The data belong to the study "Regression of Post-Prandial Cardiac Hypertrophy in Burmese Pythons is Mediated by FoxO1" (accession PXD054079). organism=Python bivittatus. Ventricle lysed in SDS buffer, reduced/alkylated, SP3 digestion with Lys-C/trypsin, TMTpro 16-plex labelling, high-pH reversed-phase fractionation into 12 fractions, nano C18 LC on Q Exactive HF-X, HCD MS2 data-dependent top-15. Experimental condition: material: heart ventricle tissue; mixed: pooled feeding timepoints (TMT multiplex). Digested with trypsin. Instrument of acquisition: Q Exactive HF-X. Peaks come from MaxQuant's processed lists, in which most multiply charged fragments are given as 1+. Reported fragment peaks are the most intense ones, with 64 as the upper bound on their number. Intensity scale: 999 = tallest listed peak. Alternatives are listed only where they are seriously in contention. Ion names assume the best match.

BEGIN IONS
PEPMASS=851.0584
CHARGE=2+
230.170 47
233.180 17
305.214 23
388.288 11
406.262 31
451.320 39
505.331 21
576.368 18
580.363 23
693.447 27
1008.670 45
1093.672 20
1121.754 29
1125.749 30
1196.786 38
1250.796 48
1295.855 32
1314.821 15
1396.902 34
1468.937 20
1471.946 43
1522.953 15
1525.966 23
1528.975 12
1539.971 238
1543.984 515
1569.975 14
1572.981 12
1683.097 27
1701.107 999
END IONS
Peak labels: 451.320: y1 | 580.363: y2 | 693.447: y3 | 1125.749: y4 | 1196.786: y5 | 1295.855: y6 | 406.262: b1 | 505.331: b2 | 576.368: b3 | 1008.670: b4 | 1121.754: b5 | 1250.796: b6 | 1701.107: parent | 305.214: cleaved tag
Proposed peptide: (tmtpro)-TVAK(tmtpro)LEK(tmtpro)
P(correct): 0.99
Modified residues: a TMTpro tag on the N-terminus, a TMTpro tag on K4 and a TMTpro tag on K7 | Formula: C59[13C]21H140N12[15N]6O20 | Precursor error: +0.3 ppm | Cleavages seen: 6 of 6 | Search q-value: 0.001 | Protein: Tropomyosin alpha-1 chain isoform X1 (LOC103049418, A0A9F2R1H3) | Organism: Python bivittatus | Precursor neutral mass: 1700.102 Da